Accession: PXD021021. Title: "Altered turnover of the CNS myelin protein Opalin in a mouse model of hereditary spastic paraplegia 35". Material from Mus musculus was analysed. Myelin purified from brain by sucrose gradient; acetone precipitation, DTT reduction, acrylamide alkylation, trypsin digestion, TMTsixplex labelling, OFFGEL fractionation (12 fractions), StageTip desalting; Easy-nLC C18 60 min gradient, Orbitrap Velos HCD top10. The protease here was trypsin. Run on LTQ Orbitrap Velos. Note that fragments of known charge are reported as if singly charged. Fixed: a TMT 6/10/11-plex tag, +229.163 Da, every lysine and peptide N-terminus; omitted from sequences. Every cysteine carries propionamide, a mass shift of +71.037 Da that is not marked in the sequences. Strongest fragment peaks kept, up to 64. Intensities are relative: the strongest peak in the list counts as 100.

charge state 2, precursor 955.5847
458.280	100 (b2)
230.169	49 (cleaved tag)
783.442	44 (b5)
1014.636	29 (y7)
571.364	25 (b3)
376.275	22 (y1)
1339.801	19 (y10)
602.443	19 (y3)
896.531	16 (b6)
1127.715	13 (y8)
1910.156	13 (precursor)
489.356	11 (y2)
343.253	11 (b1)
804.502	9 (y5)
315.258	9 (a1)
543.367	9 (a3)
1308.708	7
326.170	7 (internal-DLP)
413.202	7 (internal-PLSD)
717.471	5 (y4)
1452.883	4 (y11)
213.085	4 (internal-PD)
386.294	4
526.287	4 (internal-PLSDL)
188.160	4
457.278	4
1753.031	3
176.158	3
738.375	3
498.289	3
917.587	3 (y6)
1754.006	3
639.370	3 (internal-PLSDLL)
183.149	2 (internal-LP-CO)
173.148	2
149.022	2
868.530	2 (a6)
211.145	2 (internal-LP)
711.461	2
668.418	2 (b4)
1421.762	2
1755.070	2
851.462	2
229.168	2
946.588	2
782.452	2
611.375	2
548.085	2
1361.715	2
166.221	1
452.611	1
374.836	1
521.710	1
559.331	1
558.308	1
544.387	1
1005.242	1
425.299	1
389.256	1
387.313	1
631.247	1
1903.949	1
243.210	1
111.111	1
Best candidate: LDLPDLPLSDLLK
Confidence in the match: confident, 99%
Modifications: only the fixed ones | Elemental formula: C83[13C]8H154N16[15N]2O25 | Calculated monoisotopic mass: 1909.1542 Da | Intensity explained: 85% | Bonds covered: 12 of 12 | Protein match: Cytospin-B (Specc1, Q5SXY1) | Location: 885-897 | Taxon: Mus musculus | Residues whose order the peaks leave open: none